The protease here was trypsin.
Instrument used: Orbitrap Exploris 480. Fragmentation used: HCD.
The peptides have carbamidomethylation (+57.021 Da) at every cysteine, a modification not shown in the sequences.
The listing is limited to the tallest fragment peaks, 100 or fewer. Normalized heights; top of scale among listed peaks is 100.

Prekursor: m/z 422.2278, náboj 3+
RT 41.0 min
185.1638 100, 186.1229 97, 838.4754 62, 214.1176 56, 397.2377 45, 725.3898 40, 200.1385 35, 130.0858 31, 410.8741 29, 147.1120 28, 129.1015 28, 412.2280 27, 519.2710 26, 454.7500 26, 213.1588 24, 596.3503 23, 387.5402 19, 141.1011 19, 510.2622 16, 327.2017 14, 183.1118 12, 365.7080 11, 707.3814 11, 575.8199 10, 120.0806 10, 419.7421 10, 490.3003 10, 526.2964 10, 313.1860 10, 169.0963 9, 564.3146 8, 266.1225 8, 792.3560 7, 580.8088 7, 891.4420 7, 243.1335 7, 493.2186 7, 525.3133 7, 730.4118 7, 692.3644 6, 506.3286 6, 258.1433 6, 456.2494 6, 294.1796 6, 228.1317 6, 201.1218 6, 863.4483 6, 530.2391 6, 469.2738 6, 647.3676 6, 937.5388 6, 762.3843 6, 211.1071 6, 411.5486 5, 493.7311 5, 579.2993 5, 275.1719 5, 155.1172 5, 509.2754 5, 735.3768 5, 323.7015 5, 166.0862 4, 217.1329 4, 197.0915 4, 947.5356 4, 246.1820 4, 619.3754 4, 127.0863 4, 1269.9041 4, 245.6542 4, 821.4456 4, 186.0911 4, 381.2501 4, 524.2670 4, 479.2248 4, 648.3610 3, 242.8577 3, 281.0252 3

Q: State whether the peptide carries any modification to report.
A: No modification to report.

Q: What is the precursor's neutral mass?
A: From (m/z − 1.00728) × 3 we get 1263.662 Da.

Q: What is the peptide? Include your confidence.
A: NLEDFRPFVK
How sure: secure, 99%

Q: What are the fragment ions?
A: 120.0806 imm(F); 129.1015 y(1)-H2O+; 130.0858 y(1)-NH3+; 147.1120 y(1)+; 200.1385 a(2)+; 211.1071 b(2)-NH3+; 228.1317 b(2)+; 245.6542 y(4)++; 246.1820 y(2)+; 323.7015 y(5)++; 397.2377 y(6)++; 454.7500 y(7)++; 490.3003 y(4)+; 510.2622 y(8)-H2O++; 519.2710 y(8)++; 575.8199 y(9)++

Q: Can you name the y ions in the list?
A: y1, y2, y4, y5, y6, y7, y8 and y9.